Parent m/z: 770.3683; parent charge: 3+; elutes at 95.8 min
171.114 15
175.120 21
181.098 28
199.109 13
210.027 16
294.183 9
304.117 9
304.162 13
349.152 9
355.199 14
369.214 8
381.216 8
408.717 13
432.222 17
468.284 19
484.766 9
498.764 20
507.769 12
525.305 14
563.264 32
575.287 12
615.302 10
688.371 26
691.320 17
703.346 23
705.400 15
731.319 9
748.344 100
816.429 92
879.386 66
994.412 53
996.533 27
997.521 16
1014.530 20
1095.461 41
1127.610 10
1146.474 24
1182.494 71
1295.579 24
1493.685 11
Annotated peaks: 175.120 y1 +R | 304.162 y2 +E | 432.222 y3 +Q | 563.264 y4 +M | 691.320 y5 +Q | 748.344 y6 +G | 879.386 y7 +M | 994.412 y8 +D | 1095.461 y9 +T | 1182.494 y10 +S | 1295.579 y11 +L | 1493.685 y13 +PT | 369.214 b4 | 468.284 b5 +V | 525.305 b6 +G | 688.371 b7 +Y | 816.429 b8 +Q | 1014.530 b10 +PT | 1127.610 b11 +L | 731.319 y6-NH3 | 171.114 internal-AV | 181.098 internal-PT-H2O | 199.109 internal-PT | 304.117 internal-STD | 349.152 internal-GYQ | 355.199 internal-PSAV | 575.287 internal-PSAVGY | 615.302 internal-PTLSTD
Possible sequences:
- IPSAVGYQPTLSTDMGQMQER, 0.98
Elemental formula: C97H157N27O34S2
Theoretical neutral mass: 2308.0828 Da
Bonds covered: 16 of 20
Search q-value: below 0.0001
Stretches of unproven order: I1-A4, P9-T10

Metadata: For digestion, trypsin was used. Which instrument? Q Exactive.